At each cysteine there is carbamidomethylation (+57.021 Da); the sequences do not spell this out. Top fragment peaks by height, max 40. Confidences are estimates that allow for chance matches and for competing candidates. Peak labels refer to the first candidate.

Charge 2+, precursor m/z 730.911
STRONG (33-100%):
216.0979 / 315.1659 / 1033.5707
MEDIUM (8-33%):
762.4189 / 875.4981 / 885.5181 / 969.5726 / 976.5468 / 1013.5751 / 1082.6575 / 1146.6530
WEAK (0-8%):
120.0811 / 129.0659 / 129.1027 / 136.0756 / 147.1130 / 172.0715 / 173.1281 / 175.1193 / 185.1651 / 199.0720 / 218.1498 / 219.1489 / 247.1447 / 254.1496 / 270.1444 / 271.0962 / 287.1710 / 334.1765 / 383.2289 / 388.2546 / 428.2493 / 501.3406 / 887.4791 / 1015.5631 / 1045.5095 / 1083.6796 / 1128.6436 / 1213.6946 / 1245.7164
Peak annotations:
216.0979 b2
315.1659 b3
1033.5707 y10
1146.6530 y11
969.5726 y10-CH4SO
762.4189 y7
875.4981 y8
1082.6575 y11-CH4SO
976.5468 y9
388.2546 y4
218.1498 y2
428.2493 b4
1128.6436 y11-H2O
1015.5631 y10-H2O
287.1710 a3
501.3406 y5
147.1130 y1
129.1027 y1-H2O
199.0720 b2-NH3
1245.7164 y12
Peptide call: TNVIGTLNM[Oxidation]LGLAK
Probability correct: 0.99
Modified residues: oxidation on M9; Bonds covered: 10 of 13; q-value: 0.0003; Neutral mass: 1459.807 Da

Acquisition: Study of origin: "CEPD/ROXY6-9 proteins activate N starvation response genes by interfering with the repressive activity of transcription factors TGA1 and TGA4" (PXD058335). Taxonomy: Arabidopsis thaliana. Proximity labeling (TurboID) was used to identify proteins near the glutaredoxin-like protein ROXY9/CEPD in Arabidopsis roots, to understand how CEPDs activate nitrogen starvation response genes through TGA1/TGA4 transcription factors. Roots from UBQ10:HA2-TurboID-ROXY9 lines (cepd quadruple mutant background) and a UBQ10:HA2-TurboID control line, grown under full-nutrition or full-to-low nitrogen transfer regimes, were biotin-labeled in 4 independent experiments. Recorded for this sample: strain: Col-0; material: root; treatment: biotin 150 µM, 1 h; extract: streptavidin pull-down of biotinylated proteins. The enzyme used for digestion was trypsin. Which instrument? Q Exactive HF. Multiply charged fragments may be listed at their singly charged m/z, since the data were charge-deconvoluted.